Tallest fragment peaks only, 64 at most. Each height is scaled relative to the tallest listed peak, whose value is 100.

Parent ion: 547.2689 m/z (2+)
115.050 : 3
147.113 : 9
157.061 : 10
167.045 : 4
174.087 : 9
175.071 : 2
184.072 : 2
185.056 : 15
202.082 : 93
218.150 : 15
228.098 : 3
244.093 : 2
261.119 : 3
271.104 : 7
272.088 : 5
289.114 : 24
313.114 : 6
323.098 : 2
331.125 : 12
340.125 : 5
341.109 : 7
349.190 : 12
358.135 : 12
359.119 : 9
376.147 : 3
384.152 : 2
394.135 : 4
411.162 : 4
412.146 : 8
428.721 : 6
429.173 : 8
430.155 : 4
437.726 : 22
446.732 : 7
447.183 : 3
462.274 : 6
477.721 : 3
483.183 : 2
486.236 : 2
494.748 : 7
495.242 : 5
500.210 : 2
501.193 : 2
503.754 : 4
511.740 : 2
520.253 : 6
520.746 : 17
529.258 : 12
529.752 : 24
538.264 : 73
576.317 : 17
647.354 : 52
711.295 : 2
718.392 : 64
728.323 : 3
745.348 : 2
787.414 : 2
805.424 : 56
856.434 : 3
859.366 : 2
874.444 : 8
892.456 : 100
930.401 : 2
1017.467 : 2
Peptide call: SNSSAANLMAK
Confidence in the match: 0.99
Elemental formula: C43H76N14O17S
Mass error: -0.1 ppm
Interpreted peaks:
115.050 : 3 <n/a>
147.113 : 9 <y1>
157.061 : 10 <SS-H2O internal>
167.045 : 4 <n/a>
174.087 : 9 <a2>
175.071 : 2 <SS internal>
184.072 : 2 <b2-H2O>
185.056 : 15 <b2-NH3>
202.082 : 93 <b2>
218.150 : 15 <y2>
228.098 : 3 <n/a>
244.093 : 2 <n/a>
261.119 : 3 <a3>
271.104 : 7 <b3-H2O>
272.088 : 5 <b3-NH3>
289.114 : 24 <b3>
313.114 : 6 <n/a>
323.098 : 2 <n/a>
331.125 : 12 <n/a>
340.125 : 5 <n/a>
341.109 : 7 <n/a>
349.190 : 12 <y3>
358.135 : 12 <b4-H2O>
359.119 : 9 <b4-NH3>
376.147 : 3 <b4>
384.152 : 2 <n/a>
394.135 : 4 <n/a>
411.162 : 4 <n/a>
412.146 : 8 <n/a>
428.721 : 6 <n/a>
429.173 : 8 <b5-H2O>
430.155 : 4 <b5-NH3>
437.726 : 22 <y9-H2O^2+>
446.732 : 7 <y9^2+>
447.183 : 3 <b5>
462.274 : 6 <y4>
477.721 : 3 <n/a>
483.183 : 2 <n/a>
486.236 : 2 <n/a>
494.748 : 7 <y10-H2O^2+>
495.242 : 5 <y10-NH3^2+>
500.210 : 2 <b6-H2O>
501.193 : 2 <b6-NH3>
503.754 : 4 <y10^2+>
511.740 : 2 <n/a>
520.253 : 6 <n/a>
520.746 : 17 <n/a>
529.258 : 12 <n/a>
529.752 : 24 <n/a>
538.264 : 73 <precursor-H2O^2+>
576.317 : 17 <y5>
647.354 : 52 <y6>
711.295 : 2 <n/a>
718.392 : 64 <y7>
728.323 : 3 <b8-NH3>
745.348 : 2 <b8>
787.414 : 2 <y8-H2O>
805.424 : 56 <y8>
856.434 : 3 <n/a>
859.366 : 2 <b9-NH3>
874.444 : 8 <y9-H2O>
892.456 : 100 <y9>
930.401 : 2 <b10-NH3>
1017.467 : 2 <n/a>

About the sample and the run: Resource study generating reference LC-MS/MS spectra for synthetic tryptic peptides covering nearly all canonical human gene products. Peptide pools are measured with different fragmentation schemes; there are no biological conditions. Conditions of this sample: run type: standard. The experiment used HCD for fragmentation. The sample consists of synthetic peptides.